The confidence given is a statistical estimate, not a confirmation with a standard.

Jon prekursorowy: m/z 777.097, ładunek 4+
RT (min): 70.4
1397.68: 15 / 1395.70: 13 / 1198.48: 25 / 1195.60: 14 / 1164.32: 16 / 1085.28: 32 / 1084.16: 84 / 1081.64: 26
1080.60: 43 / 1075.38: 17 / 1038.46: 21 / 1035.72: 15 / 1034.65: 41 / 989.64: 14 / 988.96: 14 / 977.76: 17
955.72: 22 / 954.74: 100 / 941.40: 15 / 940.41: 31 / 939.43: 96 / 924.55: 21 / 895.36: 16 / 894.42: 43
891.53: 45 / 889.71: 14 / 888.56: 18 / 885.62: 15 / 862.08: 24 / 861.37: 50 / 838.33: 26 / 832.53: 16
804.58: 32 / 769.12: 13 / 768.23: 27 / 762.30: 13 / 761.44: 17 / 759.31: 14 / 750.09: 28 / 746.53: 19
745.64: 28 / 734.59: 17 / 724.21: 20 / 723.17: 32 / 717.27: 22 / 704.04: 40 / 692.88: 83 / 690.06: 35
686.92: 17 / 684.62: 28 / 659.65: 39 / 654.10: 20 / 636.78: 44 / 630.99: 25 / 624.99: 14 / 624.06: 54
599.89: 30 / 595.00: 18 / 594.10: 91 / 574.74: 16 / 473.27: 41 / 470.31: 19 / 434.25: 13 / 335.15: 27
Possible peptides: {"[TMT6plex]-K[TMT6plex]ENSSEIC[Carbamidomethyl]SNNGEC[Carbamidomethyl]VC[Carbamidomethyl]GQC[Carbamidomethyl]VC[Carbamidomethyl]R": "99%"}
Formula: C114[13C]8H203N37[15N]2O45S5
Matched intensity: 48%
Backbone bonds with an ion: 12 of 21
Species: Homo sapiens
Neutral mass: 3104.359 Da
Residues the ladder does not order: K1-E2, N3-I7, S9-N10, G12-E13, G17-Q18, C21-R22
Interpreted peaks: 954.74 = b13++ | 939.43 = y7+ | 594.10 = y4+ | 1084.16 = b15++ | 692.88 = y11++ | 624.06 = b7++ | 861.37 = b11++ | 1034.65 = b14++ | 704.04 = b8++ | 804.58 = b10++ | 940.41 = y7+ M+1 | 599.89 = y9++ | 750.09 = y12++ | 335.15 = y2+ | 1198.48 = y9+ | 1038.46 = y8+ | 470.31 = y7++ | 595.00 = y4+ M+1 | 1164.32 = b16++ | 1195.60 = y20++ | 434.25 = y3+

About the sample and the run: The sample comes from Homo sapiens. Protein cleavage by trypsin. Setup: Orbitrap Fusion, CID. Fragment m/z values are accurate only to about 0.5.